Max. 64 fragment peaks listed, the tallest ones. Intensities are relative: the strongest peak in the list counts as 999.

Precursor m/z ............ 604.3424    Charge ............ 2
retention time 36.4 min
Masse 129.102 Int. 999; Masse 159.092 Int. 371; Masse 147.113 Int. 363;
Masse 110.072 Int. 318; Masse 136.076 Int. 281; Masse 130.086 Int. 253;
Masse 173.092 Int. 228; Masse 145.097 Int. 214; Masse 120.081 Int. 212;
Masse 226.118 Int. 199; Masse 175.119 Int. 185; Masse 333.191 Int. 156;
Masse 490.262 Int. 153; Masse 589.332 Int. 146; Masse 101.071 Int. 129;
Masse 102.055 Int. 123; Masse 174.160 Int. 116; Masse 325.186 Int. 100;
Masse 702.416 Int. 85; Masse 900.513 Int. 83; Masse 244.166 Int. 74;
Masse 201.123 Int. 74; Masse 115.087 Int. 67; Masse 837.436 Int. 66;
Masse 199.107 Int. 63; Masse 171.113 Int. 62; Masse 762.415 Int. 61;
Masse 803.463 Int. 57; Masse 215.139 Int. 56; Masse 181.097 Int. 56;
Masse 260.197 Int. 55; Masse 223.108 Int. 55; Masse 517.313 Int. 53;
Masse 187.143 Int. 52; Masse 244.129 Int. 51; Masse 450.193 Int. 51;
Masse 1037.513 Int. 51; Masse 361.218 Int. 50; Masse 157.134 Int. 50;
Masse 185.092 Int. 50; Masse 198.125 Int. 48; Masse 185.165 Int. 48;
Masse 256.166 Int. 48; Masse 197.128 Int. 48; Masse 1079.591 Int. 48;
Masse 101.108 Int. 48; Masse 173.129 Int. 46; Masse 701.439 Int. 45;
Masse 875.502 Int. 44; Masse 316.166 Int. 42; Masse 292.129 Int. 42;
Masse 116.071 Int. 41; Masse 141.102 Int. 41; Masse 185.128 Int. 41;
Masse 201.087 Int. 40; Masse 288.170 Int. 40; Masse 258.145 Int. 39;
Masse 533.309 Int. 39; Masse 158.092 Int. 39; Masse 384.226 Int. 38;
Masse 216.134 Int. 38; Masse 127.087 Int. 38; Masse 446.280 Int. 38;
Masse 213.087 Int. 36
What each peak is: 147.113 y1, 333.191 y2, 446.280 y3, 517.313 y4, 701.439 y6, 1079.591 y9, 216.134 b2, 762.415 b7, 875.502 b8, 129.102 y1-H2O, 130.086 y1-NH3, 316.166 y2-NH3, 198.125 b2-H2O, 199.107 b2-NH3, 101.108 a1, 256.166 internal-ALA, 384.226 internal-QALA, 101.071 imm. Q, 136.076 imm. Y, 159.092 imm. W
Proposed peptides:
- KSYQALALWK 0.99
Mods: none | Precursor error: -4.8 ppm | Explained intensity: 46% | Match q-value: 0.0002 | From protein: Nuclear pore complex protein Nup155 (NUP155, O75694) | Location: 787-796 | Precursor neutral mass: 1206.670 Da | Residues the ladder does not order: Y3-Q4, A5-L6

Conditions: The biological source of the sample is Homo sapiens. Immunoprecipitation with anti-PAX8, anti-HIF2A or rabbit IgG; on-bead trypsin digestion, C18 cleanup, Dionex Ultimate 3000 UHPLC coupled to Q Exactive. Recorded for this sample: material: cells; health: clear cell renal cell carcinoma; treatment: anti-PAX8 pull-down. The protein sample was treated with trypsin for digestion. MS instrument: Q Exactive | fragmentation: HCD.